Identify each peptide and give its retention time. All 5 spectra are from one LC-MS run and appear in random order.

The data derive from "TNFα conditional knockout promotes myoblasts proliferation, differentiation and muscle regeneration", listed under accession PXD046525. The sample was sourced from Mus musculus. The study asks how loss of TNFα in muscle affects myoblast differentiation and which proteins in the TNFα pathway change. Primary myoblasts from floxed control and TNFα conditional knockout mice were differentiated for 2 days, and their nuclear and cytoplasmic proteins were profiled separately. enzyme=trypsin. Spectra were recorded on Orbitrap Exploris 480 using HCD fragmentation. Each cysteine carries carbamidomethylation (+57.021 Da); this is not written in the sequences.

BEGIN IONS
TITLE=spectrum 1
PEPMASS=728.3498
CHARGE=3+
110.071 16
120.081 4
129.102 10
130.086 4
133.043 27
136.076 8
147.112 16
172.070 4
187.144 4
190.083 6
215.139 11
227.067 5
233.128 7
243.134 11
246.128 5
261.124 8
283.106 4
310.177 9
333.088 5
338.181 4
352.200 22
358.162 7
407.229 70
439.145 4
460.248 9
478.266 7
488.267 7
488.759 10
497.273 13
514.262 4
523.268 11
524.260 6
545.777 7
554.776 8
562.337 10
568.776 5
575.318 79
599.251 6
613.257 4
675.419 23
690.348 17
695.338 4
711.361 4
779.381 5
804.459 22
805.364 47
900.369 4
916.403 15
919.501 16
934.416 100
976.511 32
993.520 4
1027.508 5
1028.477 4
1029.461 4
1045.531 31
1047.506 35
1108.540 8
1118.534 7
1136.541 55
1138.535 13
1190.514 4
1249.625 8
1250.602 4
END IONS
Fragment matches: y1 147.112; y2 310.177; y3 407.229; y4 478.266; y5 575.318; y6 690.348; y8 934.416; y9 1047.506; b2 215.139; b3 352.200; b5 562.337; b6 675.419; b7 804.459; b8++ 460.248; b9 976.511; b9++ 488.759; b10 1136.541; b10++ 568.776; b11 1249.625; y1-H2O 129.102; y1-NH3 130.086; y8-H2O 916.403; y10-NH3 1190.514; b10-H2O 1118.534; a2 187.144; a10 1108.540; int PY-CO 233.128; int LE 243.134; int PY 261.124; int DGC 333.088; int LED 358.162; imm(H) 110.071; imm(C(cam)) 133.043; imm(Y) 136.076
Best hit: TLHPLLEDGCIEDDPAPYK - high, 99%
Retention time: 53.8 min

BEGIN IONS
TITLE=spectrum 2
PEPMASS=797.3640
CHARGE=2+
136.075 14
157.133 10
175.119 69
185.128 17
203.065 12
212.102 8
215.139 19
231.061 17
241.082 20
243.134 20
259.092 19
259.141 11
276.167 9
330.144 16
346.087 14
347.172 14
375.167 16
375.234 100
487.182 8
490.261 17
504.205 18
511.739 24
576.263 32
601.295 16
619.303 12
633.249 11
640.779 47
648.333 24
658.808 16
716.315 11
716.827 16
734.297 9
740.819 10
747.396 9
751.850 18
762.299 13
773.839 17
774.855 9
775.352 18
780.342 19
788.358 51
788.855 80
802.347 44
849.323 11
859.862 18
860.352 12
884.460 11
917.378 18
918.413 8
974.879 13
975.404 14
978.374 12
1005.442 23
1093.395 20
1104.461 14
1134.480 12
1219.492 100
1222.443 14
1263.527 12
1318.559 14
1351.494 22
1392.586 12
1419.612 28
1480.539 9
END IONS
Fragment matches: y1 175.119; y2 276.167; y3 375.234; y4 490.261; y5 619.303; y8++ 511.739; y9++ 576.263; y10++ 640.779; y12++ 740.819; b2 185.128; b9 1104.461; b10 1219.492; b11 1318.559; b12 1419.612; y2-NH3 259.141; y5-H2O 601.295; y7-NH3 918.413; y8-NH3 1005.442; y9-NH3 1134.480; y10-NH3 1263.527; y11-NH3 1392.586; a2 157.133; precursor-H2O++ 788.358; precursor-NH3++ 788.855; int EE-H2O 241.082; int EE 259.092
Best hit: LAEEESCREDVTR - high, 99%
Retention time: 10.4 min

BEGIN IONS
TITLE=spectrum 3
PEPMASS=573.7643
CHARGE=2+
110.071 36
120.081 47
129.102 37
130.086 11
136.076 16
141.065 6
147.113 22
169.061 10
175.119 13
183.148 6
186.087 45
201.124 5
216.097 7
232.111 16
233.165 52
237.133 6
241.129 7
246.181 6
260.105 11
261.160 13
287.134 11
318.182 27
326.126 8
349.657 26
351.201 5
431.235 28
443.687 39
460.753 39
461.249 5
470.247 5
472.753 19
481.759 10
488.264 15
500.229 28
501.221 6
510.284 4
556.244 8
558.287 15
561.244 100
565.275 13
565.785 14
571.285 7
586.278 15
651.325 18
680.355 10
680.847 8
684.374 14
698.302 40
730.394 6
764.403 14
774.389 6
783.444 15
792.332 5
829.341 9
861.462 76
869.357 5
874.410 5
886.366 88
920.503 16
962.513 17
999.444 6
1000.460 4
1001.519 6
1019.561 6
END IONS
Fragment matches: y1 175.119; y4 561.244; y5 698.302; y5++ 349.657; y6 829.341; y7 886.366; y7++ 443.687; y8 999.444; y8++ 500.229; b2 261.160; b3 318.182; b5 586.278; y2-NH3 287.134; a2 233.165; a5 558.287; int GMH 326.126; imm(H) 110.071; imm(F) 120.081
Best hit: FLGMHPCER - high, 99%
Likely co-fragmented peptide: ANTPLYHGFK [z=2] - y1 147.113; b2 186.087; y3 351.201; y4 488.264; y5 651.325; y7 861.462; y8 962.513
Retention time: 24.0 min

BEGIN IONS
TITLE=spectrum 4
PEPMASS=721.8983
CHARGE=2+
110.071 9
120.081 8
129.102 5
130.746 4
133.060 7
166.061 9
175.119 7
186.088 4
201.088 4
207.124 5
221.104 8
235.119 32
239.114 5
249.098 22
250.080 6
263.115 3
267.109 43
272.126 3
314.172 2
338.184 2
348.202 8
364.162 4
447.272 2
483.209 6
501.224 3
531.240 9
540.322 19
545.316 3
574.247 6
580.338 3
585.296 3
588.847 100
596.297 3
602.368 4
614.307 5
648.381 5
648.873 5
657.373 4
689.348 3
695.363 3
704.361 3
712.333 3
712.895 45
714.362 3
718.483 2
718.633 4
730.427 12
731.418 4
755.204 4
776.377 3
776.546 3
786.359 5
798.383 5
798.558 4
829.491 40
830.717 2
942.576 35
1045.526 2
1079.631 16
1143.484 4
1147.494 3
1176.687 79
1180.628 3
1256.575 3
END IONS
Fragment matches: y1 175.119; y5 602.368; y6 730.427; y7 829.491; y8 942.576; y9 1079.631; y9++ 540.322; y10 1176.687; y10++ 588.847; y11++ 657.373; b2 267.109; b3 364.162; b4 501.224; b5 614.307; y10-NH3++ 580.338; b2-H2O 249.098; b4-H2O 483.209; b5-H2O 596.297; b6-H2O 695.363; a2 239.114; precursor-H2O++ 712.895; int HP-CO 207.124; int HP 235.119; int PHI 348.202; int PHIV 447.272; imm(H) 110.071
Best hit: EHPHIVQNLLSR - high, 99%
Retention time: 31.3 min

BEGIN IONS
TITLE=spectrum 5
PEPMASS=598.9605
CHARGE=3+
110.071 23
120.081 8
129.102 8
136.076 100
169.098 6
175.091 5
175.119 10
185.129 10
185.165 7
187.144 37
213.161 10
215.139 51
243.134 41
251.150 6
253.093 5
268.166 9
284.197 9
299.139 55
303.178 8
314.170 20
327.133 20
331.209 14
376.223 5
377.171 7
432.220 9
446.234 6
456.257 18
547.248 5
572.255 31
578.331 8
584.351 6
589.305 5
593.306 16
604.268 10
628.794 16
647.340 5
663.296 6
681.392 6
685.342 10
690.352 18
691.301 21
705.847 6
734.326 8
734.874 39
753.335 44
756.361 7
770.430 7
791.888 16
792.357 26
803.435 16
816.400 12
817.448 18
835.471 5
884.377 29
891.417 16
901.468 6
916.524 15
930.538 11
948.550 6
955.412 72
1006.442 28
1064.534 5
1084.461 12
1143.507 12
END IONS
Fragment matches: y1 175.119; y2 303.178; y3 432.220; y4 547.248; y5 604.268; y6 691.301; y7 792.357; y8 891.417; y9 1006.442; y10 1143.507; y10++ 572.255; y11++ 628.794; y12++ 685.342; y13++ 734.874; y14++ 816.400; b2 327.133; a2 299.139; int VL-CO 185.165; int VL 213.161; int LH 251.150; int HD 253.093; int YVL 376.223; imm(H) 110.071; imm(Y) 136.076
Best hit: YYVLLHDVTSGDEQR - high, 99%
Likely co-fragmented peptide: LEAMCFDGVR [z=2] - b2 243.134; b3 314.170; y3 331.209; y4 446.234; y5 593.306; y6 753.335; y7 884.377; y8 955.412; y9 1084.461
Retention time: 46.7 min